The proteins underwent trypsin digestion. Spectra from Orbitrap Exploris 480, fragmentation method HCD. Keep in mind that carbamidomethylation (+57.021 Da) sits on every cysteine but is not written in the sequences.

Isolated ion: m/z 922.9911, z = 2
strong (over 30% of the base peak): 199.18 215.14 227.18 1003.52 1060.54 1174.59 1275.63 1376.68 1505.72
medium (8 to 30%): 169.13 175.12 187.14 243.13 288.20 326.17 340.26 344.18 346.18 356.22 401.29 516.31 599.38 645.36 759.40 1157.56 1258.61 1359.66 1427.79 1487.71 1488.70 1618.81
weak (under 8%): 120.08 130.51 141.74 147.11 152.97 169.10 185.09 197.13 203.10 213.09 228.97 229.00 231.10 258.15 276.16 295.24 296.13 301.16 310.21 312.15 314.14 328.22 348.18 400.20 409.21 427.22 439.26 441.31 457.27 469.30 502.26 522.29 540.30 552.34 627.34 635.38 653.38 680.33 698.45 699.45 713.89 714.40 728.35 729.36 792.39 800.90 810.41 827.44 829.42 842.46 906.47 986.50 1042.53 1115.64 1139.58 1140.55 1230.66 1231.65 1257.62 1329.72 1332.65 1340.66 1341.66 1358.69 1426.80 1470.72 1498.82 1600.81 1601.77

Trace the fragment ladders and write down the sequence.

The precursor m/z of 922.9911 at charge 2+ translates to a neutral mass of 1843.968 Da.

For the y series, read from the C-terminus and start from water plus a proton (19.018):
y1 175.12: +156.10 = R
y2 288.20: +113.08 = L/I
y3 401.29: +113.09 = L/I
y4 516.31: +115.02 = D
y5 645.36: +129.05 = E
y6 759.40: +114.04 = N
y7 906.47: +147.07 = F
y8 1003.52: +97.05 = P
y9 1060.54: +57.02 = G
y10 1174.59: +114.05 = N
y11 1275.63: +101.04 = T
y12 1376.68: +101.05 = T
y13 1505.72: +129.04 = E
y14 1618.81: +113.09 = L/I
Last y ion to whole peptide (MH+): 226.16 = a gap consistent with L/I + L/I

Stepping through the b ions from the N-terminus, beginning from a proton (1.007):
b2 227.18: +226.17 = a gap consistent with L/I + L/I
b3 340.26: +113.08 = L/I
b4 469.30: +129.04 = E
b(n) 842.46: +373.16 = an unassigned stretch

That gives {226.17}LETTNGPFNEDLLR; these steps do not settle the rest. L = Leu or Ile.

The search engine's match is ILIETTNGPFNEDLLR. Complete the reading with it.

Gap 226.17 -> IL (226.168)
The peptide's calculated mass is 1843.968 Da.

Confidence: firm, 99%
Peak assignments:
* 227.18 = b2
* 1060.54 = y9
* 1376.68 = y12
* 199.18 = a2
* 1174.59 = y10
* 1275.63 = y11
* 1505.72 = y13
* 1003.52 = y8
* 215.14 = internal IE-CO
* 1618.81 = y14
* 401.29 = y3
* 243.13 = internal IE
* 175.12 = y1
* 1488.70 = y13-NH3
* 759.40 = y6
* 340.26 = b3
* 516.31 = y4
* 1157.56 = y10-NH3
* 1359.66 = y12-NH3
* 645.36 = y5
* 1487.71 = y13-H2O
* 356.22 = internal LIE
* 344.18 = internal IET
* 326.17 = internal IET-H2O
* 1258.61 = y11-NH3
* 288.20 = y2
* 469.30 = b4
* 906.47 = y7
* 1601.77 = y14-NH3
* 213.09 = internal ET-H2O
* 457.27 = internal LIET
* 502.26 = y8(2+)
* 185.09 = internal TT-H2O
* 1042.53 = y9-H2O
* 441.31 = a4
* 653.38 = b6-H2O
* 800.90 = y14-H2O(2+)
* 552.34 = b5-H2O
* 231.10 = internal ET
* 1600.81 = y14-H2O
* 203.10 = internal TT
* 1257.62 = y11-H2O
* 986.50 = y8-NH3
* 627.34 = y5-H2O
* 842.46 = b8
* 120.08 = F immonium
* 680.33 = y12-NH3(2+)